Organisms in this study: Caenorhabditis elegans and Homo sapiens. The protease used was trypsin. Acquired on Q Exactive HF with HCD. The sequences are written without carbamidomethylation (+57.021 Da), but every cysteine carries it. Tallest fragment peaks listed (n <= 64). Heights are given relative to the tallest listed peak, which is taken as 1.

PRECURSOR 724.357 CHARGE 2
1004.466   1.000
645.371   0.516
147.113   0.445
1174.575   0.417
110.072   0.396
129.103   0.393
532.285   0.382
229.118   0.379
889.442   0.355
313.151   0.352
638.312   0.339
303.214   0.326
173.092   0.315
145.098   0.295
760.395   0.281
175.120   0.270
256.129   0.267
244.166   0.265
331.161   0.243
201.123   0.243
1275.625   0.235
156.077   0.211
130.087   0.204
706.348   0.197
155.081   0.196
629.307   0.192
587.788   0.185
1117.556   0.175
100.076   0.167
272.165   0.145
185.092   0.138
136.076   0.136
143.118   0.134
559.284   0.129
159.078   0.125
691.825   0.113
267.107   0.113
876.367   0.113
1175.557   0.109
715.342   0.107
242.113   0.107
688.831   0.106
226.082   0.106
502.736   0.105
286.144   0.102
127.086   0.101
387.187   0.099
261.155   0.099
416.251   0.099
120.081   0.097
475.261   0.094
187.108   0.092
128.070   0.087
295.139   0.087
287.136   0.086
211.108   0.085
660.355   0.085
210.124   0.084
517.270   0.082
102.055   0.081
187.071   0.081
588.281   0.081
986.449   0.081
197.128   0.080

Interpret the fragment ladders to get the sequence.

For precursor m/z 724.357 and charge 2+: neutral mass 1446.699 Da.

Starting from water plus a proton (19.018), the y series reads from the C-terminus:
y1 147.113: +128.095 = K
y2 303.214: +156.101 = R
y4 475.261: +172.047 = a gap consistent with D + G
y5 532.285: +57.024 = G
y6 645.371: +113.086 = L/I
y7 760.395: +115.024 = D
y8 889.442: +129.047 = E
y9 1004.466: +115.024 = D
y10 1117.556: +113.090 = L/I
y11 1174.575: +57.019 = G
y12 1275.625: +101.050 = T
Last y ion to whole peptide (MH+): 172.08 = a gap consistent with A + T

We read the b series from the N-terminus, starting from a proton (1.007):
b2 173.092: +172.085 = a gap consistent with A + T
b4 331.161: +158.069 = a gap consistent with A + S, or G + T

Reading, N- to C-terminus: <172.085>TGLDEDLG<172.047>RK (unresolved stretches are given as masses). Read L as L or I.

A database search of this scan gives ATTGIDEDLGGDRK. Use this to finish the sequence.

AT weighs 172.085, for the gap of 172.085.
GD weighs 172.048, for the gap of 172.047.
The whole peptide comes to 1446.695 Da, against 1446.699 measured.

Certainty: 0.99
Identified fragments:
147.113  y1
303.214  y2
475.261  y4
532.285  y5
645.371  y6
760.395  y7
889.442  y8
1004.466  y9
502.736  y9++
1117.556  y10
559.284  y10++
1174.575  y11
587.788  y11++
1275.625  y12
638.312  y12++
688.831  y13++
173.092  b2
331.161  b4
129.103  y1-H2O
130.087  y1-NH3
986.449  y9-H2O
629.307  y12-H2O++
155.081  b2-H2O
256.129  b3-H2O
313.151  b4-H2O
145.098  a2
715.342  parent-H2O++
159.078  internal-TG
201.123  internal-ID-CO
229.118  internal-ID
387.187  internal-TGID
102.055  imm(E)